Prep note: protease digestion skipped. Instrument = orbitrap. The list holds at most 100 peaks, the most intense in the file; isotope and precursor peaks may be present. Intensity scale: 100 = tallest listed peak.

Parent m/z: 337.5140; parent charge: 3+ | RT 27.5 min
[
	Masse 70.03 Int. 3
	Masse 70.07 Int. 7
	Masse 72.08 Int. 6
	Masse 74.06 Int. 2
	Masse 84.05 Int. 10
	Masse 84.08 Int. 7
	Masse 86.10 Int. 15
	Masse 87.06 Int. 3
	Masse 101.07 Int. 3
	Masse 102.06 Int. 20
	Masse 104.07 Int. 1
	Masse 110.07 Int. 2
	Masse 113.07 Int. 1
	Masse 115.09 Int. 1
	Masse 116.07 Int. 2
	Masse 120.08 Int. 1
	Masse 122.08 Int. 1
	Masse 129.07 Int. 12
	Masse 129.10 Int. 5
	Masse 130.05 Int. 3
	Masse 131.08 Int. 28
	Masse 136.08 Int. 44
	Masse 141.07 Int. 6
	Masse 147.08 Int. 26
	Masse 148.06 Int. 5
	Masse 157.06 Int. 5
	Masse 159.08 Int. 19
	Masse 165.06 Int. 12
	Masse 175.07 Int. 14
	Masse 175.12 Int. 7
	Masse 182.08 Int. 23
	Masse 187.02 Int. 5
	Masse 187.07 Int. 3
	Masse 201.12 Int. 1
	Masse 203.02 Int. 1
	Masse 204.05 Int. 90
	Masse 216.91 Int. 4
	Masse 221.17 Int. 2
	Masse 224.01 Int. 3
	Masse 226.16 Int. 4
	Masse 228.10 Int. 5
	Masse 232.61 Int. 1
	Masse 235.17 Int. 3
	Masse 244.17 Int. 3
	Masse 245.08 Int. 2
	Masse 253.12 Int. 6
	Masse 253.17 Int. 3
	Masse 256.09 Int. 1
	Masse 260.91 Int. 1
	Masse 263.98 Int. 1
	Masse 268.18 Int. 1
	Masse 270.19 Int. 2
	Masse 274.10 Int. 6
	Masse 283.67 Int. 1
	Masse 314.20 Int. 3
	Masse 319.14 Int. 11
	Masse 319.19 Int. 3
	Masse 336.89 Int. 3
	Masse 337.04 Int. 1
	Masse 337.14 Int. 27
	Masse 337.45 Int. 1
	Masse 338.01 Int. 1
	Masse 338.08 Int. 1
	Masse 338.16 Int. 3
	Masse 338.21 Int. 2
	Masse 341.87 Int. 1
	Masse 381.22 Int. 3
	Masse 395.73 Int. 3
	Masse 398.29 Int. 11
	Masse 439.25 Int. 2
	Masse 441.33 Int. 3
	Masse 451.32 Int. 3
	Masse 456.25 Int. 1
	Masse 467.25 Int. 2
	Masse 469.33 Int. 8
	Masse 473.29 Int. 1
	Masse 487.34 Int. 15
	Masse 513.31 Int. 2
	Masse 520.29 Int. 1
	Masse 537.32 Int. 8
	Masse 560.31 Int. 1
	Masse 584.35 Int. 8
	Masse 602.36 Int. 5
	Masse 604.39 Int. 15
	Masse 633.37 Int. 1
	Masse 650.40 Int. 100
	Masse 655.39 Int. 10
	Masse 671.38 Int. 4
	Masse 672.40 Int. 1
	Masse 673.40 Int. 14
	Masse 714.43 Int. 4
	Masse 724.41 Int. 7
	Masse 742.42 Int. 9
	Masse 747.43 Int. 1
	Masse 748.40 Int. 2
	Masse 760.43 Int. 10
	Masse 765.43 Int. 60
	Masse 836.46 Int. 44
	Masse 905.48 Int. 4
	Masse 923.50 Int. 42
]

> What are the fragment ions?
y1 = 182.08 | y2 = 253.12 | y3 = 381.22 | y4 = 537.32 | y5 = 650.40 | y6 = 765.43 | y7 = 836.46 | y8 = 923.50 | b2 = 175.07 | y4-NH3 = 520.29 | y5-NH3 = 633.37 | y6-NH3 = 748.40 | y8-H2O = 905.48 | b2-H2O = 157.06 | b3-H2O = 228.10 | a2 = 147.08 | SA-CO internal = 131.08 | SA-H2O internal = 141.07 | SA internal = 159.08 | AD internal = 187.07 | SAD-H2O internal = 256.09 | IR internal = 270.19 | SAD internal = 274.10 | IRK internal = 398.29 | IRKA internal = 469.33 | DIRK internal = 513.31 | immonium K-NH3 = 84.08 | immonium L/I = 86.10 | immonium Y = 136.08

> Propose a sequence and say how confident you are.
SSADIRKAY
Posterior probability: 0.99

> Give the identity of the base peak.
The peak at m/z 650.40 is the ion y5, which here means the last 5 residues (IRKAY), charge 1+.

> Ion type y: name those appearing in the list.
y1, y2, y3, y4, y5, y6, y7 and y8.

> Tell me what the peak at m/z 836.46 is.
That's y7 at m/z 836.46, in other words the last 7 residues (ADIRKAY), charge 1+.